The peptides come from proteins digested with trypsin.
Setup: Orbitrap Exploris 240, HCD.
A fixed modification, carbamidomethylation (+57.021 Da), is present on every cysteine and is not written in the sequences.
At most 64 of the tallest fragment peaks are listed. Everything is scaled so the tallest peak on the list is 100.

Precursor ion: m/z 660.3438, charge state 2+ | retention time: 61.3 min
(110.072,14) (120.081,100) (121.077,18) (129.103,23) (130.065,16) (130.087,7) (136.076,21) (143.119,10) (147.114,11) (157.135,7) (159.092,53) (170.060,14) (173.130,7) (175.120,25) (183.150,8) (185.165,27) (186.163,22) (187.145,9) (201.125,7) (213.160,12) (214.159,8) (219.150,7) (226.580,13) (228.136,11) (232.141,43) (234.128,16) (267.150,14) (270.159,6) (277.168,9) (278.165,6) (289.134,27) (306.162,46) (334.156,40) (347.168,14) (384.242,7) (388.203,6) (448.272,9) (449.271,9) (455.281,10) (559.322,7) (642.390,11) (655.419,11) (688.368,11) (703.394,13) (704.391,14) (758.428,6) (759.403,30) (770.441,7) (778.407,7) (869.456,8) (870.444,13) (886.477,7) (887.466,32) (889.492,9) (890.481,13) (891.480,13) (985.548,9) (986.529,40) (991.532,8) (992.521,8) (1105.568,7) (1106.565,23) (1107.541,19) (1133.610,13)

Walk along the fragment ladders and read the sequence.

The precursor is at m/z 660.3438, its charge is 2+, and its neutral mass is 1318.673 Da.

y ions read from the C-terminal end; the starting point is water plus a proton (19.018):
y1 175.120: +156.102 = R
y2 232.141: +57.021 = G
y3 347.168: +115.027 = a mass that would fit D
y5 559.322: +212.154 = maybe L/I + V; order not shown
y6 688.368: +129.046 = E
y7 759.403: +71.035 = A
y8 887.466: +128.063 = Q
y9 986.529: +99.063 = V
y10 1133.610: +147.081 = F
Step from the last y ion to MH+: 186.07 = W

Reading, N- to C-terminus: WFVQAE<212.154><115.027>GR (unresolved stretches are given as masses).

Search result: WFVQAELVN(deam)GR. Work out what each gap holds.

The gap of 212.154 is LV, calculated 212.152.
The gap of 115.027 is N(deam), calculated 115.027.
Calculated mass 1318.667 Da; observed 1318.673 Da.

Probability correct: 99%
Peak annotations: y1 at 175.120 | y2 at 232.141 | y3 at 347.168 | y5 at 559.322 | y6 at 688.368 | y7 at 759.403 | y8 at 887.466 | y9 at 986.529 | y10 at 1133.610 | b2 at 334.156 | y8-H2O at 869.456 | a2 at 306.162 | int. LV-CO at 185.165 | int. LV at 213.160 | int. VQ at 228.136 | imm F at 120.081 | imm W at 159.092